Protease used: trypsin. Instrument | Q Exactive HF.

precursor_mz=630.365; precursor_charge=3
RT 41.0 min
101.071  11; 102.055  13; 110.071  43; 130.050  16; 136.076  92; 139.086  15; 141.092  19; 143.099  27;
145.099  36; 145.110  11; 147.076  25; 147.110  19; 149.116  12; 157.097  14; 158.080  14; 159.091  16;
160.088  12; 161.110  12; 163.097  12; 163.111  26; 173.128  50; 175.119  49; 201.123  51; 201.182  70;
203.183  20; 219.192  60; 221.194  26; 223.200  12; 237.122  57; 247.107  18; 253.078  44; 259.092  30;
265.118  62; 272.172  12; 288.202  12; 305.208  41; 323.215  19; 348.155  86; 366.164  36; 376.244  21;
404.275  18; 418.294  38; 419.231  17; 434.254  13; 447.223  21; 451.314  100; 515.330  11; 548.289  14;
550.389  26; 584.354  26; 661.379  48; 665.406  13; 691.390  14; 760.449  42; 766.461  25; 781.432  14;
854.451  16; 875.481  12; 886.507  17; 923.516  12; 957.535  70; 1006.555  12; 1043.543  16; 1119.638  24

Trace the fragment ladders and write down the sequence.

The precursor at m/z 630.365, charge 3+, has a neutral mass of 1888.073 Da.

y-ion ladder, read starting at the C-terminus, from H2O plus a proton (19.018):
y1 451.314: +432.296 = K(+304.21)
y2 550.389: +99.075 = V
y3 665.406: +115.017 = D
y4 766.461: +101.055 = T
Delta mass, final y ion to intact peptide (MH+): 1122.62 = a gap that this step does not resolve

The b-ion series, read from the N-terminus, with a start of 1.007 (one proton):
b1 434.254: +433.247 = E with the terminal +304.21
b 548.289: +114.035 = maybe N, or G + G
b 661.379: +113.090 = L/I
b 760.449: +99.070 = V
b 923.516: +163.067 = Y

Across the two ladders, b 923.516 to the complement of y 766.461: 200.11 = a gap that may be L/I + S, or T + V (this step gives no order)

Putting the steps together: (itraq8)-E{114.035}LVY{200.11}TDVK(itraq8). This is not a full sequence. I and L are not distinguished.

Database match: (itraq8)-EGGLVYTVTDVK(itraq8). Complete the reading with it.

GG weighs 114.043, for the gap of 114.035.
TV weighs 200.116, for the gap of 200.11.
Its calculated mass is 1888.077 Da, and the precursor gives 1888.073.

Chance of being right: 99%
Annotation: [(102.055, "imm. E"), (136.076, "imm. Y"), (434.254, "b1+"), (451.314, "y1+"), (548.289, "b3+"), (550.389, "y2+"), (661.379, "b4+"), (665.406, "y3+"), (691.390, "y10-NH3++"), (760.449, "b5+"), (766.461, "y4+"), (923.516, "b6+"), (1006.555, "b7-H2O+")]